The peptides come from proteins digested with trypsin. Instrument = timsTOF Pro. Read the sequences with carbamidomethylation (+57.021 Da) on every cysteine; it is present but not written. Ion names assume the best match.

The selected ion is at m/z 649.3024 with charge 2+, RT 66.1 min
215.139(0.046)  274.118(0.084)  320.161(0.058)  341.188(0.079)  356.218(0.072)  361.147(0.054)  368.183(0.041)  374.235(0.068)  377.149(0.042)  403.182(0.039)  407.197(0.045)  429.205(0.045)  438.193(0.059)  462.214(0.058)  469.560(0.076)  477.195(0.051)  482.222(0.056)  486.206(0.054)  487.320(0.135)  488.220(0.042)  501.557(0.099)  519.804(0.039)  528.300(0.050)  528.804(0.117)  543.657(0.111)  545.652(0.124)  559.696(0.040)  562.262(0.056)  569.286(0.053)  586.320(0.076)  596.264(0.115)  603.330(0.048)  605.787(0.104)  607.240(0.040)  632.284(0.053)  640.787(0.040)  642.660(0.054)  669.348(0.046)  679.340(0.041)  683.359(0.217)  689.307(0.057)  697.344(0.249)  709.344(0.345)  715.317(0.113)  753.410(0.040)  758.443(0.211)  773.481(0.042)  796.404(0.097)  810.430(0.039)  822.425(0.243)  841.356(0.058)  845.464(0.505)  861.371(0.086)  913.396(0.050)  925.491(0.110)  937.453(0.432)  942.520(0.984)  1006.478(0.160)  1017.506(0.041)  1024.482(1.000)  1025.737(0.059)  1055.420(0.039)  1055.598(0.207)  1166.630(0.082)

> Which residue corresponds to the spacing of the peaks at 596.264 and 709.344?
The spacing comes out at 113.080. That corresponds to leucine or isoleucine (L/I), residue mass 113.084.

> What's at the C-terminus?
Residue: lysine (K).

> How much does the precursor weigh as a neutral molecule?
From (m/z − 1.00728) × 2 we get 1296.590 Da.

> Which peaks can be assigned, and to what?
- b_2, 274.118
- b_3, 361.147
- y_4, 482.222
- y_5, 596.264
- y_10++, 605.787
- p-NH3++, 640.787
- y_6, 709.344
- y_7, 822.425
- y_8, 937.453
- y_9-H2O, 1006.478
- y_9, 1024.482

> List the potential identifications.
SWSDLLNGDYK
Match confidence: 0.99

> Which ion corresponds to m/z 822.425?
m/z 822.425 corresponds to y_7, i.e. the last 7 residues (LLNGDYK), charge 1+.

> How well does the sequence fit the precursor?
With a calculated m/z of 649.3066, the error comes to -6.5 ppm.

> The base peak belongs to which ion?
At m/z 1024.482 the ion is y_9, which denotes the last 9 residues (SDLLNGDYK), charge 1+.